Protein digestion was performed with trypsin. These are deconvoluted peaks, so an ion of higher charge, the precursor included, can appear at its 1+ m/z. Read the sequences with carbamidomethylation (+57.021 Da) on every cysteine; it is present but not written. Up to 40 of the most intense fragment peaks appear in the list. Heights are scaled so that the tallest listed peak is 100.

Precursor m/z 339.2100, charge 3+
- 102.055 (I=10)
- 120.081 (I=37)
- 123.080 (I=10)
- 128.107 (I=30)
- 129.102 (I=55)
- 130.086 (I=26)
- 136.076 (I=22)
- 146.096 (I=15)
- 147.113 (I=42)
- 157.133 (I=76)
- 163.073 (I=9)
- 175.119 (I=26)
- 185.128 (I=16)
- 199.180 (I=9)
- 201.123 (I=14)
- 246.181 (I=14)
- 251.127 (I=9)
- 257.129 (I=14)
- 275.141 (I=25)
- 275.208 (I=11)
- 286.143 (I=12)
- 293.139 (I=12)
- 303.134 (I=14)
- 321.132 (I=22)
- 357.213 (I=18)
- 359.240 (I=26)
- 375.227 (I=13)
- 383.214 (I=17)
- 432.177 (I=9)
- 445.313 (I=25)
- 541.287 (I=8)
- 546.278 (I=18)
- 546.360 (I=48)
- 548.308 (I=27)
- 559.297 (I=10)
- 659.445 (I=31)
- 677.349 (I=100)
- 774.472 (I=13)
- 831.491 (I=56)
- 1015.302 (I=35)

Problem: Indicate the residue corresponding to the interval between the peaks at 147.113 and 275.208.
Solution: For a gap of 128.095, the match is lysine (K), with residue mass 128.095.

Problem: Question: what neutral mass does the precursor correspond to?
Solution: From (m/z − 1.00728) × 3 we get 1014.608 Da.

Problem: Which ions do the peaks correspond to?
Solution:
147.113 y1
275.208 y2
445.313 y4
546.360 y5
659.445 y6
774.472 y7
831.491 y8
185.128 b2
129.102 y1-H2O
130.086 y1-NH3
157.133 a2

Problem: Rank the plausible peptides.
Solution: ALGDLTGIKK
How sure: almost certain, 99%
Close rivals: none